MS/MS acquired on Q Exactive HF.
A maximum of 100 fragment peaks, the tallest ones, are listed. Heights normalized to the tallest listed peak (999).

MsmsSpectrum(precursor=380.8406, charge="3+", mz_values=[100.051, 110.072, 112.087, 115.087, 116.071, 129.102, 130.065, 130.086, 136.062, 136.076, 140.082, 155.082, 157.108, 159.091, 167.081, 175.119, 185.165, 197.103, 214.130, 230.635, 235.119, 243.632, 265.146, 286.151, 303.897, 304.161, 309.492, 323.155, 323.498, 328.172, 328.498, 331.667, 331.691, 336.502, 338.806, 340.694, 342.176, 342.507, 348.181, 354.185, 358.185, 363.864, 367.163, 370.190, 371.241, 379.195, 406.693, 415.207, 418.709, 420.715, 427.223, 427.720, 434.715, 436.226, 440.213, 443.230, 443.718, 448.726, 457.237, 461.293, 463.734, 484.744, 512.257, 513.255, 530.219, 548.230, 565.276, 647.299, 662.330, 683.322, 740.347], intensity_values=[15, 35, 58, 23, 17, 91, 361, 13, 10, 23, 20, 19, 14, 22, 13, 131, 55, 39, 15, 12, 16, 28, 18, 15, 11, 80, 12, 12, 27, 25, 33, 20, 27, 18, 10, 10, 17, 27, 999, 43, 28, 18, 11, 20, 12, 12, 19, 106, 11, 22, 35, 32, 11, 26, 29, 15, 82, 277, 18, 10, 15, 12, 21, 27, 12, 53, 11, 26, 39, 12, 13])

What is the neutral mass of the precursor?
By the relation M = (m/z − 1.00728) × 3, M is 1139.500 Da.

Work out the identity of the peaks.
175.119 → y1 +R
304.161 → y2 +E
230.635 → y3 2+ +R
214.130 → b2 +GR
328.172 → b3 +N
157.108 → y1-H2O
286.151 → y2-H2O
265.146 → y4-H3PO4 2+
358.185 → y5-H3PO4 2+
415.207 → y6-H3PO4 2+
197.103 → b2-NH3
370.190 → b6-H3PO4 2+
434.715 → b7-H3PO4 2+
348.181 → parent-H3PO4 3+
457.237 → internal RNW
112.087 → imm. R-NH3
159.091 → imm. W

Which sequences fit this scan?
GRNWS(+79.97)RER, probability 99%